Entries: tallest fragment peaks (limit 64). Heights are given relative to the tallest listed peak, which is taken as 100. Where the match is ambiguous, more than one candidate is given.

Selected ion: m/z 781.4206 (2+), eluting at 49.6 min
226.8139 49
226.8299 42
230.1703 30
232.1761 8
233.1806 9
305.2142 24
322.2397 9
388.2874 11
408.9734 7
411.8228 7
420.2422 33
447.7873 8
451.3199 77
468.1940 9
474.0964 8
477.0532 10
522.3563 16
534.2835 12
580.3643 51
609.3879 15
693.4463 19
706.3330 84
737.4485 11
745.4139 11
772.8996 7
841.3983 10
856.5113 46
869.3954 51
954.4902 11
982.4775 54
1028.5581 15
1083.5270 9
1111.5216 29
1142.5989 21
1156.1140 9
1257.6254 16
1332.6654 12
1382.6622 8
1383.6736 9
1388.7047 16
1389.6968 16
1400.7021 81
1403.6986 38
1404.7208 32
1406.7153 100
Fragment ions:
| m/z | ion |
|---|---|
| 305.2142 | tag ion |
| 420.2422 | b1 |
| 451.3199 | y1 |
| 534.2835 | b2 |
| 580.3643 | y2 |
| 693.4463 | y3 |
| 706.3330 | b4 |
| 841.3983 | a5 |
| 856.5113 | y4 |
| 869.3954 | b5 |
| 954.4902 | a6 |
| 982.4775 | b6 |
| 1028.5581 | y6 |
| 1083.5270 | a7 |
| 1111.5216 | b7 |
| 1142.5989 | y7 |
ID: [TMTpro]-DNGDYIEK[TMTpro] (99%)
Molecular formula: C56[13C]14H110N12[15N]4O23 | Calculated monoisotopic mass: 1560.8281 Da | Mass error: -0.9 ppm | Explained intensity: 48% | Bond coverage: 6 of 7 | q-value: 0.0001 | From protein: D-ribose periplasmic binding protein (rbsB, Q6MLD7) | Protein positions: 156-163 | Precursor neutral mass: 1560.827 Da

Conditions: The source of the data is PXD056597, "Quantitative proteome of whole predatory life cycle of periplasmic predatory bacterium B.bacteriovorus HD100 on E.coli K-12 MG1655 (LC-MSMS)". Species sampled: Bdellovibrio bacteriovorus HD100. Peptides were produced with trypsin as the protease. MS/MS acquired on Orbitrap Fusion Lumos.